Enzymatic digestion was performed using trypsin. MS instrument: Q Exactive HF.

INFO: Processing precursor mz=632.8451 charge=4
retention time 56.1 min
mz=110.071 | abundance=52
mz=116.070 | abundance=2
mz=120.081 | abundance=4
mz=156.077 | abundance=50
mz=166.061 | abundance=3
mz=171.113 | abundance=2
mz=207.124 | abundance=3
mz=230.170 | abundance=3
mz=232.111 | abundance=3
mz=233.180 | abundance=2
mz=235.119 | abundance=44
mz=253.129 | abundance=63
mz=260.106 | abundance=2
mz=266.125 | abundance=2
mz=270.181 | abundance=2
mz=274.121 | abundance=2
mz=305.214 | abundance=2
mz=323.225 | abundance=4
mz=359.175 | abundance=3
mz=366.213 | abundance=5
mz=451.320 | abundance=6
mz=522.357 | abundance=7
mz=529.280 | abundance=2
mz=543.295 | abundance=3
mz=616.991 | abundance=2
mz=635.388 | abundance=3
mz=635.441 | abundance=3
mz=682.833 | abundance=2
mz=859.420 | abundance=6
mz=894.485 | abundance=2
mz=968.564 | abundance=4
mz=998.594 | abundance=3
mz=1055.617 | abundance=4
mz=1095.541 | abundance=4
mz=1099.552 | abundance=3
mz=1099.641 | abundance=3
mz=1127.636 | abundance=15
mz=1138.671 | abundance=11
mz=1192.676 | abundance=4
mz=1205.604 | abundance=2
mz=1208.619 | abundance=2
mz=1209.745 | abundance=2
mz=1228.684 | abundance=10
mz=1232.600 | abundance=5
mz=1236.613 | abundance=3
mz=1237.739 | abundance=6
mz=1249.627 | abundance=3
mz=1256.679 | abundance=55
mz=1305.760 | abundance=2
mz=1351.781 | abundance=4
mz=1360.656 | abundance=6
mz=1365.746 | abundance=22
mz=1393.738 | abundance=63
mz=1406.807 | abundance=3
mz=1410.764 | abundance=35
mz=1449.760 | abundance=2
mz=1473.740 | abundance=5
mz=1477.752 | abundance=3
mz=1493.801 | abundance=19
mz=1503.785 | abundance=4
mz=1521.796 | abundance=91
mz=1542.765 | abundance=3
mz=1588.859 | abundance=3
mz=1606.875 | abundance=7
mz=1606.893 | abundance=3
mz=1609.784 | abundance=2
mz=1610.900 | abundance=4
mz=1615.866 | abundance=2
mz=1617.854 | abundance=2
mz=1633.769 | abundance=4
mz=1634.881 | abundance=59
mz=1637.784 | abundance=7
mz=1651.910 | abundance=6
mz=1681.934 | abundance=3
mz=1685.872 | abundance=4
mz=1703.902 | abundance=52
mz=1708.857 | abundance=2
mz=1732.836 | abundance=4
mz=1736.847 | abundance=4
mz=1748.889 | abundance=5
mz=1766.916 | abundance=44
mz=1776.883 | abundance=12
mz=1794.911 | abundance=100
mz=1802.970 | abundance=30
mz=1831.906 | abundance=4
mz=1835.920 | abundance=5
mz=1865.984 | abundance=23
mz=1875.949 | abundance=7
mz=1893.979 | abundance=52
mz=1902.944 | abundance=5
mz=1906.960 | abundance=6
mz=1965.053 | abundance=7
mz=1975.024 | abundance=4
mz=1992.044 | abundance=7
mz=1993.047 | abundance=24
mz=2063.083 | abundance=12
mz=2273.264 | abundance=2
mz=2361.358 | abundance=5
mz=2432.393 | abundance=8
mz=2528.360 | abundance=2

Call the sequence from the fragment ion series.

Given a precursor m/z of 632.8451 and a charge of 4+, the neutral mass equals 2527.351 Da.

The y ladder begins at 19.018 (water plus a proton) and is read from the C-terminus:
y1 156.077: +137.059 = H
y2 253.129: +97.052 = P
y3 366.213: +113.084 = L/I
y 635.388: +269.175 = possibly L/I + R
y 894.485: +259.097 = possibly C(+57.02) + V, or M + Q
From the last y ion to the intact peptide (MH+): 1633.87 = an unresolved gap

Here is the b series, read from the N-terminus and starting from a proton (1.007):
b 998.594: +997.587 = an unresolved gap
b 1127.636: +129.042 = E
b 1256.679: +129.043 = E
b 1393.738: +137.059 = H
b 1521.796: +128.058 = Q
b 1634.881: +113.085 = L/I
b 1794.911: +160.030 = C(+57.02)
b 1893.979: +99.068 = V
b 1993.047: +99.068 = V

The complement of y 366.213 lies 170.11 from b 1993.047: possibly A + V, or G + L/I

What the steps support is [997.587 Da]EEHQLC[+57.0215]VV[170.11 Da]LPH; they leave the rest open. Any L could be I.

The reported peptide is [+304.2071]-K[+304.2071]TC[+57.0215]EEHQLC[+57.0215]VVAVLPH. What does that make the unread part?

997.587: [+304.2071]-K[+304.2071]TC[+57.0215], 997.588 by calculation
170.11: AV, 170.106 by calculation
Calculated mass 2527.354 Da; observed 2527.351 Da.

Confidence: 99%
Fragment ions: y1 156.077; y2 253.129; y3 366.213; y6 635.388; y8 894.485; b3 998.594; b4 1127.636; b5 1256.679; b6 1393.738; b7 1521.796; b8 1634.881; b9 1794.911; b10 1893.979; b11 1993.047; y2-H2O 235.119; b7-H2O 1503.785; b8-NH3 1617.854; b11-H2O 1975.024; a4 1099.641; a5 1228.684; a6 1365.746; a7 1493.801; a8 1606.893; a9 1766.916; a10 1865.984; a11 1965.053; precursor 2528.360; int VA 171.113; int C[+57.0215]V-CO 232.111; int C[+57.0215]V 260.106; int HQ 266.125; int VVA 270.181; int LC[+57.0215] 274.121; int C[+57.0215]VV 359.175; H immonium 110.071; cleaved tag 305.214